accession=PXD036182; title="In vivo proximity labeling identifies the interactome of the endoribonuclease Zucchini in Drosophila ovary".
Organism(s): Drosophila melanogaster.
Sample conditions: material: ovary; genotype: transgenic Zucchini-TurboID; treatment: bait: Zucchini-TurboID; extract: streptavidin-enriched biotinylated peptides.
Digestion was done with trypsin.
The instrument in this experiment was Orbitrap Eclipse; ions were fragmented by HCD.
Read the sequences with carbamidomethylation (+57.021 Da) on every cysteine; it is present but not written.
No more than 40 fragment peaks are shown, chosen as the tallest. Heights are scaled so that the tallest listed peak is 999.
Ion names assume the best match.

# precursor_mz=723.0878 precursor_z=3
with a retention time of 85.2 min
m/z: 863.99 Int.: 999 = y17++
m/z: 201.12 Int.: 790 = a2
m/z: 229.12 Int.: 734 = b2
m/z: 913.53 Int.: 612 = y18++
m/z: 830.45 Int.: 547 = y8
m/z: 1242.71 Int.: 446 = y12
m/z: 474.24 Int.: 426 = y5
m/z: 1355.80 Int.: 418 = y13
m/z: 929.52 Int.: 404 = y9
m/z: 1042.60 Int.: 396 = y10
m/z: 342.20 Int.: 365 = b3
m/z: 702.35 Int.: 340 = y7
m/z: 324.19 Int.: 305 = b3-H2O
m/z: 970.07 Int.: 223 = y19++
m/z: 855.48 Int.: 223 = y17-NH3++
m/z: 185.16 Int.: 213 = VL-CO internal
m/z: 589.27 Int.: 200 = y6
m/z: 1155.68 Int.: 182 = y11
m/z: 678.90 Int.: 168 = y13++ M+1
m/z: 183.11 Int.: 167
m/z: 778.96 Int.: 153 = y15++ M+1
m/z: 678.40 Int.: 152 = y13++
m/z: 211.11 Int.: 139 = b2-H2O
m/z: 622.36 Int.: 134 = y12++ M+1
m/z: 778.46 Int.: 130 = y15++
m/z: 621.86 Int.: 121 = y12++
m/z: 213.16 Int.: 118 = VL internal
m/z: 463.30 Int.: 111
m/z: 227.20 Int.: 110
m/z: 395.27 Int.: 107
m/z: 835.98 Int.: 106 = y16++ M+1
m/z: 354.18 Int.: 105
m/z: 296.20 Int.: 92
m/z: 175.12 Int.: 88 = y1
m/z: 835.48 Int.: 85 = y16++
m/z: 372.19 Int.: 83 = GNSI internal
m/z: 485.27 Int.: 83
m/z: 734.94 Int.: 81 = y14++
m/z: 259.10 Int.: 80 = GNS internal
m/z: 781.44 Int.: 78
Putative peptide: EVLVGNSIISLLVKLDGGGQR - almost certain, 99%
Modified residues: none
Error: +2.0 ppm
Explained intensity: 92%
Cleavages seen: 16 of 20
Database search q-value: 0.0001
Residues the ladder does not order: E1-V2, G17-Q20